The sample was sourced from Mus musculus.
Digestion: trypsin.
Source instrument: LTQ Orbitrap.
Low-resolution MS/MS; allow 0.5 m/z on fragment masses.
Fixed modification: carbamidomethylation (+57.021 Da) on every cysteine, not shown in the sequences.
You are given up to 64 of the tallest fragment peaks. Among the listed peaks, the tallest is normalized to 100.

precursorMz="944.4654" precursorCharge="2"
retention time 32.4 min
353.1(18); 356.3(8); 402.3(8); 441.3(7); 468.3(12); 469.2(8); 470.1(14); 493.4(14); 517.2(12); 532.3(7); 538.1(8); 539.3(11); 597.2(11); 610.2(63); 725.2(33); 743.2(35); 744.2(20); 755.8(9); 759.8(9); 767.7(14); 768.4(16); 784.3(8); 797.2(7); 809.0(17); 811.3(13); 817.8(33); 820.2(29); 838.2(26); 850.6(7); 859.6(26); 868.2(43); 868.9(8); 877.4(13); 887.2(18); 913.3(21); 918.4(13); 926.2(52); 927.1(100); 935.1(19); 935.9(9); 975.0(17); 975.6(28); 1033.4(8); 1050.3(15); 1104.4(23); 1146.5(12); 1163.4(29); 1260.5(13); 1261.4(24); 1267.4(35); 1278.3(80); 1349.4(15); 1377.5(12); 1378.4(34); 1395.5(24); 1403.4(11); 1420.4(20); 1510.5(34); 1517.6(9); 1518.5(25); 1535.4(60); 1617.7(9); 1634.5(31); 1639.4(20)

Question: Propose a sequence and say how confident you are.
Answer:
1. NK[Label:13C(6)]EDQYEHLDAADVTK[Label:13C(6)] - 0.99

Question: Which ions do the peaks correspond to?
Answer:
y3: 353.1
y4: 468.3
y5: 539.3
y6: 610.2
y7: 725.2
y13++: 755.8
b13++: 768.4
b6: 784.3
b14++: 817.8
y14++ or y8-H2O: 820.2
y8: 838.2
b15++: 868.2
y15++: 887.2
b7: 913.3
parent-H2O++: 935.1
y9: 975.6
b8-NH3: 1033.4
b8: 1050.3
y10: 1104.4
b9: 1163.4
b10-H2O: 1260.5
b10-NH3: 1261.4
y11: 1267.4
b10: 1278.3
b11: 1349.4
y12-H2O: 1377.5
y12: 1395.5
b12-NH3: 1403.4
b12: 1420.4
y13: 1510.5
b13-H2O: 1517.6
b13-NH3: 1518.5
b13: 1535.4
b14: 1634.5
y14: 1639.4

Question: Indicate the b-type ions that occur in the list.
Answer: b6, b7, b8, b9, b10, b11, b12, b13, b14 and b15.